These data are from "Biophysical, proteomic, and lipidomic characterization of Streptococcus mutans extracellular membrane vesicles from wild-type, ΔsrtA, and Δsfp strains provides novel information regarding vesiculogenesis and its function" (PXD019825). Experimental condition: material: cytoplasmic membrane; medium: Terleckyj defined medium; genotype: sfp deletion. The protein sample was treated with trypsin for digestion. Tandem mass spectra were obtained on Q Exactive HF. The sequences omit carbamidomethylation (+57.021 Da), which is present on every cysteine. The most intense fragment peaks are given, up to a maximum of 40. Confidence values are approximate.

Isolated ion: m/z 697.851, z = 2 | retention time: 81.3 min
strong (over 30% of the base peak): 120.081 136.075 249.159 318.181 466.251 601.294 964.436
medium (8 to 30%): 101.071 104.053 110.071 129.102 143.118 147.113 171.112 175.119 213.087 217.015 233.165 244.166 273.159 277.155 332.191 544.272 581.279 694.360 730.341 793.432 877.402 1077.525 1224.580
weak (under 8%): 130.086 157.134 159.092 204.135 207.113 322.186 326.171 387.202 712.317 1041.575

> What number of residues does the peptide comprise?
Residue count: 14.

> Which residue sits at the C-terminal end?
Lysine (K).

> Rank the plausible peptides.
{"GIFISFEGPDGAGK": "very high, 99%"}

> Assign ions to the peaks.
ion	m/z
F immonium	120.081
y(10)	964.436
y(7)	601.294
b(3)	318.181
a(2)	143.118
y(1)-H2O	129.102
y(4)	332.191
b(2)	171.112
y(8)	730.341
y(9)	877.402
y(11)	1077.525
y(6)	544.272
y(12)	1224.580
y(1)	147.113
internal PD	213.087
y(2)	204.135
y(8)-H2O	712.317
y(1)-NH3	130.086

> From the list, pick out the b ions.
b2 and b3.

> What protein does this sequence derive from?
Thymidylate kinase (tmk, Q8DSU6), residues 4 to 17.